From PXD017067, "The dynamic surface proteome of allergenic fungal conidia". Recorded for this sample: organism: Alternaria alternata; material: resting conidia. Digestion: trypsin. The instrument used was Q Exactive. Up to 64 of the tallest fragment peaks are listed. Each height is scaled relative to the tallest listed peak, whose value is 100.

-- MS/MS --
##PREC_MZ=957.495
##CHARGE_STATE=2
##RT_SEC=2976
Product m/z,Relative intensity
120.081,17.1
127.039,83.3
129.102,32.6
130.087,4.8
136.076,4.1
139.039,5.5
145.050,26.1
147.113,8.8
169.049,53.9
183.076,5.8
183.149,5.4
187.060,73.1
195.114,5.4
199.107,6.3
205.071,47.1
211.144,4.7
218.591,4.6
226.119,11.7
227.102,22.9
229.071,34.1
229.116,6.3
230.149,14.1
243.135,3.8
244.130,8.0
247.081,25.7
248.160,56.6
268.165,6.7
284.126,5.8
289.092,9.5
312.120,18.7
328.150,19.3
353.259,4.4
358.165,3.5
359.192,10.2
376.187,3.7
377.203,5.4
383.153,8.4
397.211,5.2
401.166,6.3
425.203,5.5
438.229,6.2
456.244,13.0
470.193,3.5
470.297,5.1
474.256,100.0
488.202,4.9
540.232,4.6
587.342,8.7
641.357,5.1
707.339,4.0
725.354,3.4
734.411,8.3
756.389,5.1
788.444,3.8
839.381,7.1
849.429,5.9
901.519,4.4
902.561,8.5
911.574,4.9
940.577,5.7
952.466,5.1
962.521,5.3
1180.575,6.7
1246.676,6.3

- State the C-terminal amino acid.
  K = lysine.

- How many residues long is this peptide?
  17 residues long.

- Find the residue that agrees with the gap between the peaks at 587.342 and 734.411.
  The separation is 147.069, consistent with phenylalanine (F) at residue mass 147.068.

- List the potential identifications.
  (-17.03)-QAELDKGNLLDFLPETK (prob. 99%)

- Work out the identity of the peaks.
  y1 147.113; y2 248.160; y3 377.203; y4 474.256; y5 587.342; y6 734.411; y7 849.429; y8 962.521; y11 1246.676; b2 183.076; b3 312.120; b4 425.203; b5 540.232; b7 725.354; b8 839.381; b9 952.466; b11 1180.575; y1-H2O 129.102; y1-NH3 130.087; y2-H2O 230.149; y3-H2O 359.192; y4-H2O 456.244; b7-H2O 707.339; a3 284.126; a4 397.211; PET internal 328.150; LDF internal 376.187; imm. F 120.081